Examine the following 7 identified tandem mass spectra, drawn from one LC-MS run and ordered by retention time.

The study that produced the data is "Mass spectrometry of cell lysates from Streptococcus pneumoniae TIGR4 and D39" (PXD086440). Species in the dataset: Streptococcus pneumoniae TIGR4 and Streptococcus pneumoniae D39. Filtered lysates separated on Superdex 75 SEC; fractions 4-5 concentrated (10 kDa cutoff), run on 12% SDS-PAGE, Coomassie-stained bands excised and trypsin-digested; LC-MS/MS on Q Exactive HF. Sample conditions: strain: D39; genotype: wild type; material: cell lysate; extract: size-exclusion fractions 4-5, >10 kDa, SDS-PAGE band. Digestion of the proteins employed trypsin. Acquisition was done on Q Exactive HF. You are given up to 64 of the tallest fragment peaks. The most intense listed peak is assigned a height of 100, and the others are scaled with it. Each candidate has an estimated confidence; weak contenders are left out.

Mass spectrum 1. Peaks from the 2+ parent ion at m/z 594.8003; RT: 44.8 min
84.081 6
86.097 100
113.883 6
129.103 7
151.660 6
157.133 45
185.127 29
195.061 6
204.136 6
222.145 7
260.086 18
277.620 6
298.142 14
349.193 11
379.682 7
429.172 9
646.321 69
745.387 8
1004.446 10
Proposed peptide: IASGDVPAEMAK - 0.90
Modifications: none | From protein: ATP-dependent Clp protease, ATP-binding subunit (SPD_2022, A0A0H2ZP24) | Position in protein: 251-262 | Neutral mass: 1187.586 Da | Order not fixed by the main ion series: I1-A2, S3-D5, P7-E9, M10-K12
Annotated peaks:
84.081 immonium K-NH3
86.097 immonium L/I
129.103 y1-H2O
157.133 a2
185.127 b2
260.086 SGD internal
298.142 PAE internal
349.193 y3
646.321 y6
745.387 y7

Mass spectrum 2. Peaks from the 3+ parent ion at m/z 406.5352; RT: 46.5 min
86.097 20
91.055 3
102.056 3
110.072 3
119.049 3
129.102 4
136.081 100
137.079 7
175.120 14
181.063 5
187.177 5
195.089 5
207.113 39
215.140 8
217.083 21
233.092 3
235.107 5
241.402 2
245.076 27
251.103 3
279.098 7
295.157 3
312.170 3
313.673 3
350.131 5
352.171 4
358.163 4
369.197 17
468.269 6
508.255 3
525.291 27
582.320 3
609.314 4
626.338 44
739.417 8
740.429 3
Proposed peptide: AYDEITGVGHR - 0.99
Modifications: none | From protein: Acetate kinase (ackA, Q04IC8) | Position in protein: 79-89 | Neutral mass: 1216.584 Da | Order not fixed by the main ion series: A1-Y2, G9-H10
Annotated peaks:
86.097 immonium L/I
102.056 immonium E
110.072 immonium H
175.120 y1
195.089 GH internal
207.113 a2
215.140 IT internal
217.083 DE-CO internal
235.107 b2
245.076 DE internal
251.103 YD-CO internal
279.098 YD internal
295.157 y2-NH3
313.673 y6²⁺
350.131 b3
352.171 y3-NH3
358.163 DEI internal
369.197 y3
468.269 y4
508.255 y5-NH3
525.291 y5
609.314 y6-NH3
626.338 y6
739.417 y7

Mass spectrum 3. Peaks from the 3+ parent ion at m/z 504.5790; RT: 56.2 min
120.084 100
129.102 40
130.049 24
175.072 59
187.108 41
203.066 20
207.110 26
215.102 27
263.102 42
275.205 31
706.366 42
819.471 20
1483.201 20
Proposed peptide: DSFDVELTSAGDKK - 0.90
Modifications: none | From protein: Large ribosomal subunit protein bL12 (rplL, Q04JZ4) | Position in protein: 54-67 | Neutral mass: 1510.715 Da | Order not fixed by the main ion series: D1-S2, F3-E6, T8-D12
Annotated peaks:
129.102 y1-H2O
175.072 a2
187.108 y3-NH3²⁺
203.066 b2
215.102 DV internal
263.102 FD internal
275.205 y2
706.366 y7
819.471 y8

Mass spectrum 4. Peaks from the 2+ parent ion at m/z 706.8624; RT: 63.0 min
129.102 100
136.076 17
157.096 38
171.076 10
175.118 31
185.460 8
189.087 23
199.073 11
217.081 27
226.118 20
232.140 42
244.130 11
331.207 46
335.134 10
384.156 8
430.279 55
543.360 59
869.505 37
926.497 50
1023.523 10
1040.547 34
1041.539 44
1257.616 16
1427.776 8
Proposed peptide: GVSENGYYLVVGR - 0.99
Modifications: none | From protein: Cps2T (cps2T, Q9ZII4) | Position in protein: 214-226 | Neutral mass: 1411.710 Da | Order not fixed by the main ion series: G1-V2, G6-Y8
Annotated peaks:
129.102 a2
136.076 immonium Y
157.096 b2
175.118 y1
189.087 SE-CO internal
217.081 SE internal
226.118 b3-H2O
232.140 y2
244.130 b3
331.207 y3
335.134 NGY internal
384.156 GYY internal
430.279 y4
543.360 y5
926.497 y8
1023.523 y9-NH3
1040.547 y9

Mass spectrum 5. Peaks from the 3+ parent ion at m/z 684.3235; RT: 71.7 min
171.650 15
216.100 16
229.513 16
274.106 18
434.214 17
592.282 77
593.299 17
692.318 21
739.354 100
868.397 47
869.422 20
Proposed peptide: TKEDAFYTNLEFGTAGMR - 0.90
Modifications: none | From protein: Phosphoglucomutase (pgm, A0A0H2ZN08) | Position in protein: 31-48 | Neutral mass: 2049.949 Da | Order not fixed by the main ion series: T1-F6, Y7-L10, G13-T14, A15-R18
Annotated peaks:
434.214 y4
592.282 y6
692.318 b6
739.354 y7
868.397 y8

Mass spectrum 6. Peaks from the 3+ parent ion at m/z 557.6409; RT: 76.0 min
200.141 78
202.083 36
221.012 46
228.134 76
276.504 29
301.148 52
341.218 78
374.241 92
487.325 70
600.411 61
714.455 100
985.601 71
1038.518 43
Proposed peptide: NSVGDNVSAINLLNIK - 0.90
Modifications: none | From protein: Aldehyde-alcohol dehydrogenase (adhE, A0A0H2ZM56) | Position in protein: 443-458 | Neutral mass: 1669.901 Da | Order not fixed by the main ion series: N1-S2, G4-V7, S8-I10, N14-K16
Annotated peaks:
200.141 IN-CO internal
202.083 b2
228.134 IN internal
301.148 b3
341.218 INL internal
374.241 y3
487.325 y4
600.411 y5
714.455 y6
985.601 y9

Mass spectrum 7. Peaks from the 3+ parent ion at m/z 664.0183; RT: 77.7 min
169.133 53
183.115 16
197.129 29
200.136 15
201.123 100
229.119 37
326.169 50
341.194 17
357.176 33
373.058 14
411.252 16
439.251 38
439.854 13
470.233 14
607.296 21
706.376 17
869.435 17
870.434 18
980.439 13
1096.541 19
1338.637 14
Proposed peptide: DLQVPVELVQYVHEHGK - 0.99
Modifications: none | From protein: Pyridoxal 5'-phosphate synthase subunit PdxS (pdxS, Q04JN5) | Position in protein: 187-203 | Neutral mass: 1989.033 Da | Order not fixed by the main ion series: D1-L2, V4-L8, V9-Q10, H15-K17
Annotated peaks:
169.133 VP-CO internal
197.129 VP internal
201.123 a2
229.119 b2
326.169 PVE internal
341.194 y3
357.176 b3
470.233 y4
607.296 y5
706.376 y6
869.435 y7
870.434 y7 isotope
1096.541 y9